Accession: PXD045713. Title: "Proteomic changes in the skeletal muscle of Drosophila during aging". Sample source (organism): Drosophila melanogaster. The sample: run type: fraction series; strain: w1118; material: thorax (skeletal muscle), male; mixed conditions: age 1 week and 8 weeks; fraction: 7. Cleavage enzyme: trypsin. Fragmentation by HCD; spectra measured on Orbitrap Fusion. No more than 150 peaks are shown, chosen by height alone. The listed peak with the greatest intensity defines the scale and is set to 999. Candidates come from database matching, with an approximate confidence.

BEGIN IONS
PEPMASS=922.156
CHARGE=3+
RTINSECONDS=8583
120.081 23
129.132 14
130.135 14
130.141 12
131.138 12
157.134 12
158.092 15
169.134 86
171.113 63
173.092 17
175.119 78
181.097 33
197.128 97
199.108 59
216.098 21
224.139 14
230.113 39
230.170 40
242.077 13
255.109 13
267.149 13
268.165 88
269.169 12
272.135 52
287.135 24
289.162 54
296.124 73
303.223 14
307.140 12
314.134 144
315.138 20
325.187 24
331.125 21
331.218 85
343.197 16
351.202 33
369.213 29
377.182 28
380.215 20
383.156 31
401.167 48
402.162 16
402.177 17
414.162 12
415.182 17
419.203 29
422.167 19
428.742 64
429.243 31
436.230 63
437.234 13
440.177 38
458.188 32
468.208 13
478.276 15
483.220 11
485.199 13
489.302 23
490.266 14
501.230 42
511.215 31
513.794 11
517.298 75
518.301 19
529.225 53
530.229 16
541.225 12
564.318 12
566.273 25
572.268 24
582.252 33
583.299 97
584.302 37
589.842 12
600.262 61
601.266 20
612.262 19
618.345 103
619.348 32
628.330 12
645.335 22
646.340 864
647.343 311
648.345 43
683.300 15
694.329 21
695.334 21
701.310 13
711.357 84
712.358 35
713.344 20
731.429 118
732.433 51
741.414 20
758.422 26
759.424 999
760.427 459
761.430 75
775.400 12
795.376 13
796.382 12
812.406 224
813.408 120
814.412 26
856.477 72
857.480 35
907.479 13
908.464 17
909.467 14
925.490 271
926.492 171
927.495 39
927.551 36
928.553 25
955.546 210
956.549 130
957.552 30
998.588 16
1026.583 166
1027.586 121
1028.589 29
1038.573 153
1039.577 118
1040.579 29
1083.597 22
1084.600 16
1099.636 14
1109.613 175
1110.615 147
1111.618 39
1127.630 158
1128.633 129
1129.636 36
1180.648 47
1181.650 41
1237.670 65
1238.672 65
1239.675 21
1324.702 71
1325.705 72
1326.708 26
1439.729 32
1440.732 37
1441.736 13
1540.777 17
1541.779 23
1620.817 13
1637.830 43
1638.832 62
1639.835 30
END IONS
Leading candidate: (tmt)-TWEIPVATPTDSGAAILTQFFNR
Reliability: 99%
Elemental formula: C124[13C]4H195N30[15N]O37 | Calculated monoisotopic mass: 2763.4435 Da | Intensity explained: 91% | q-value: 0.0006 | Observed mass: 2763.446 Da
Marked peaks: 175.119 -> y1; 289.162 -> y2; 436.230 -> y3; 583.299 -> y4; 711.357 -> y5; 812.406 -> y6; 925.490 -> y7; 1038.573 -> y8; 1109.613 -> y9; 1180.648 -> y10; 1237.670 -> y11; 1324.702 -> y12; 1439.729 -> y13; 1540.777 -> y14; 1637.830 -> y15; 331.218 -> b1; 517.298 -> b2; 646.340 -> b3; 759.424 -> b4; 856.477 -> b5; 955.546 -> b6; 1026.583 -> b7; 1127.630 -> b8; 158.092 -> y1-NH3; 272.135 -> y2-NH3; 419.203 -> y3-NH3; 566.273 -> y4-NH3; 694.329 -> y5-NH3; 795.376 -> y6-NH3; 907.479 -> y7-H2O; 908.464 -> y7-NH3; 628.330 -> b3-H2O; 741.414 -> b4-H2O; 303.223 -> a1; 489.302 -> a2; 618.345 -> a3; 731.429 -> a4; 927.551 -> a6; 998.588 -> a7; 1099.636 -> a8; 169.134 -> int(PV-CO); 171.113 -> int(VA); 173.092 -> int(AT); 181.097 -> int(TP-H2O); 197.128 -> int(PV); 199.108 -> int(TP); 216.098 -> int(SGA); 230.113 -> int(TQ); 268.165 -> int(PVA); 287.135 -> int(SGAA); 296.124 -> int(PTD-H2O); 314.134 -> int(PTD); 325.187 -> int(LTQ-H2O); 331.125 -> int(DSGA); 343.197 -> int(LTQ); 369.213 -> int(PVAT); 377.182 -> int(TQF); 401.167 -> int(PTDS); 415.182 -> int(TPTD); 458.188 -> int(PTDSG); 490.266 -> int(LTQF); 529.225 -> int(PTDSGA); 120.081 -> F immonium; 230.170 -> intact tag; 129.132 -> reporter ion; 130.135 -> reporter ion; 130.141 -> reporter ion; 131.138 -> reporter ion; 269.169 -> int(PVA) 13C; 315.138 -> int(PTD) 13C; 437.234 -> y3 13C; 518.301 -> b2 13C; 530.229 -> int(PTDSGA) 13C; 584.302 -> y4 13C; 619.348 -> a3 13C; 647.343 -> b3 13C; 648.345 -> b3 13C2; 712.358 -> y5 13C; 732.433 -> a4 13C; 760.427 -> b4 13C; 761.430 -> b4 13C2; 796.382 -> y6-NH3 13C; 813.408 -> y6 13C; 814.412 -> y6 13C2; 857.480 -> b5 13C; 909.467 -> y7-NH3 13C; 926.492 -> y7 13C; 927.495 -> y7 13C2; 928.553 -> a6 13C; 956.549 -> b6 13C; 957.552 -> b6 13C2; 1027.586 -> b7 13C; 1028.589 -> b7 13C2; 1039.577 -> y8 13C; 1040.579 -> y8 13C2; 1110.615 -> y9 13C; 1111.618 -> y9 13C2; 1128.633 -> b8 13C; 1129.636 -> b8 13C2; 1181.650 -> y10 13C; 1238.672 -> y11 13C; 1239.675 -> y11 13C2; 1325.705 -> y12 13C; 1326.708 -> y12 13C2; 1440.732 -> y13 13C; 1441.736 -> y13 13C2; 1541.779 -> y14 13C; 1638.832 -> y15 13C; 1639.835 -> y15 13C2